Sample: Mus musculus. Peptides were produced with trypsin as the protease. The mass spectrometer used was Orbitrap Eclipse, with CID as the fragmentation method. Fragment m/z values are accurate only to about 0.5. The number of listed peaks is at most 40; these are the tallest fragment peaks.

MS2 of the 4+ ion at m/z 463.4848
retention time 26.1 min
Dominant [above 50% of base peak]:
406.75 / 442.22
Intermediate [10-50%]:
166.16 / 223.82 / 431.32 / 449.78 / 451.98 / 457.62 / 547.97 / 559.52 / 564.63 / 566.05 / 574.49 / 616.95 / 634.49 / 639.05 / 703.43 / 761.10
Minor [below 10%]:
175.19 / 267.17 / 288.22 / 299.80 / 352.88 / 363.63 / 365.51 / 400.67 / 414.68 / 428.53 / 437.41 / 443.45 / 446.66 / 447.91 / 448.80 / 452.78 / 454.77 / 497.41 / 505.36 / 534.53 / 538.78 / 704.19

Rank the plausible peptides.
* [+304.2071]-AEEERVEEEDRR, 0.99

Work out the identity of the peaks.
m/z 166.16: y2++
m/z 175.19: y1
m/z 223.82: y3++
m/z 288.22: y4++
m/z 352.88: y5++
m/z 406.75: y9+++
m/z 449.78: y10+++
m/z 505.36: b2
m/z 574.49: b7++
m/z 634.49: b3
m/z 639.05: b8++
m/z 703.43: b9++
m/z 761.10: b10++